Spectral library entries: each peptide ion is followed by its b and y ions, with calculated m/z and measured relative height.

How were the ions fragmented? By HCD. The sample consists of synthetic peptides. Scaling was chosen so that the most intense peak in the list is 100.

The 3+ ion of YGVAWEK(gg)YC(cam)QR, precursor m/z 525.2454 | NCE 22
705.833(100) y_10++
627.788(81) y_8++
706.320(67) b_6
677.322(55) y_9++
592.269(53) y_7++
626.271(42) y_4
221.092(34) b_2
463.208(28) y_3
434.708(27) y_5++
320.160(22) b_3
499.230(16) y_6++
868.409(10) y_5
391.198(9) b_4
474.732(9) b_7++
997.452(9) y_6
303.178(7) y_2
577.277(7) b_5
313.639(6) y_4++
948.457(6) b_7
175.119(5) y_1
232.108(2) y_3++
556.264(1) b_8++

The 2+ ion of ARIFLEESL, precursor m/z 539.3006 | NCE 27
859.467(100) b_7
219.134(68) y_2
730.425(62) b_6
946.499(51) b_8
132.102(42) y_1
601.382(34) b_5
488.298(14) b_4
430.237(5) b_7++
473.753(5) b_8++
348.177(4) y_3
365.716(4) b_6++
228.146(3) b_2
341.230(3) b_3
477.219(3) y_4
301.195(2) b_5++

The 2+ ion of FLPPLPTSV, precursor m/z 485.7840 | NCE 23
710.408(100) y_7
261.160(76) b_2
205.118(68) y_2
403.219(62) y_4
568.349(38) b_5
118.086(35) y_1
853.482(28) b_8
766.450(20) b_7
455.265(10) b_4

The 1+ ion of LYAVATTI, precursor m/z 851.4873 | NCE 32
348.192(100) b_3
277.155(54) b_2
447.260(14) b_4
233.150(10) y_2
518.297(6) b_5
619.345(2) b_6
504.303(1) y_5
575.340(1) y_6
720.393(1) b_7

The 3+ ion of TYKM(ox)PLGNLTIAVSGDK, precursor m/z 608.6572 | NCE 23
790.430(100) y_8
689.383(76) y_7
576.299(71) y_6
780.427(40) y_15++
517.771(33) b_9++
568.294(26) b_10++
505.262(22) y_5
1074.579(15) y_11
461.229(14) b_8++
921.450(14) b_8
265.118(13) b_2
406.193(13) y_4
903.515(12) y_9
540.249(9) b_4
716.379(9) y_14++
395.719(8) y_8++
147.113(6) y_1
319.161(6) y_3
624.836(6) b_11++
750.385(6) b_6
861.958(6) y_16++
1034.534(6) b_9
345.195(5) y_7++
642.862(5) y_13++
660.355(5) b_12++
1135.582(5) b_10
375.696(4) b_6++
452.261(4) y_9++
709.889(4) b_13++
807.407(4) b_7
1017.557(4) y_10
781.916(3) b_15++

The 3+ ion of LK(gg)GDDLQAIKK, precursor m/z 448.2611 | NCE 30
643.305(100) b_5
459.329(81) y_4
494.277(38) y_9++
275.208(37) y_2
587.388(35) y_5
756.389(32) b_6
615.346(24) y_10++
388.292(20) y_3
147.113(19) y_1
350.739(15) y_6++
356.229(15) b_2
322.156(7) b_5++
408.253(7) y_7++
987.547(7) y_9
528.278(6) b_4
230.168(5) y_4++
294.197(5) y_5++
700.472(5) y_6
442.727(4) b_7++
465.766(4) y_8++
815.499(4) y_7
955.484(4) b_8
378.698(3) b_6++
884.447(3) b_7
413.251(2) b_3
264.642(1) b_4++

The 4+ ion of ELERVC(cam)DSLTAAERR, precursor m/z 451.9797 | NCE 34
452.254(100) y_8++
521.595(62) y_13+++
509.767(61) y_9++
352.196(53) y_6++
478.581(49) y_12+++
589.783(38) y_10++
175.119(36) y_1
408.738(32) y_7++
166.114(28) y_2++
559.290(17) y_14+++
639.317(17) y_11++
331.220(16) y_2
703.385(12) y_6
301.672(11) y_5++
602.337(10) y_5
531.300(6) y_4
266.154(4) y_4++
243.134(3) b_2
460.263(3) y_3

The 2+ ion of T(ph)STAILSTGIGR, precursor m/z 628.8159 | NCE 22
703.410(100) y_7
590.326(57) y_6
816.494(38) y_8
554.222(25) b_5
887.531(25) y_9
503.294(13) y_5
402.246(12) y_4
441.138(12) b_4
370.101(11) b_3
232.140(10) y_2
988.579(7) y_10
269.053(5) b_2
667.306(5) b_6
345.224(3) y_3
175.119(2) y_1
494.793(2) y_10++

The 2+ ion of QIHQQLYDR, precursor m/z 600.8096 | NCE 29
480.238(100) y_7++
822.410(56) y_6
959.469(56) y_7
694.352(30) y_5
175.119(26) y_1
379.209(16) b_3
566.293(16) y_4
453.209(14) y_3
536.780(7) y_8++
242.150(5) b_2
290.146(5) y_2
507.267(5) b_4
1026.500(2) b_8

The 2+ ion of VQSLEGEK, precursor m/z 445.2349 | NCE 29
662.336(100) y_6
790.394(22) y_7
228.134(19) b_2
333.177(19) y_3
462.219(13) y_4
575.304(9) y_5
147.113(6) y_1
276.155(3) y_2
315.166(3) b_3
395.701(2) y_7++

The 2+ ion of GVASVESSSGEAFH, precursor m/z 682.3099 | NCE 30
950.385(100) y_9
821.342(89) y_8
157.097(68) b_2
156.077(42) y_1
228.134(42) b_3
734.310(42) y_7
1049.453(35) y_10
315.166(34) b_4
1136.485(33) y_11
647.278(31) y_6
374.182(24) y_3
303.145(23) y_2
560.246(18) y_5
1207.523(15) y_12
1208.543(11) b_13

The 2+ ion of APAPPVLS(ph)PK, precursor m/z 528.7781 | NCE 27
409.215(100) y_7++
817.422(66) y_7
169.097(42) b_2
493.260(36) y_9++
240.134(33) b_3
888.459(31) y_8
720.369(28) y_6
244.166(10) y_2
147.113(7) y_1
444.733(4) y_8++
337.187(3) b_4
985.512(3) y_9
360.688(2) y_6++
411.164(2) y_3
524.248(2) y_4
623.316(1) y_5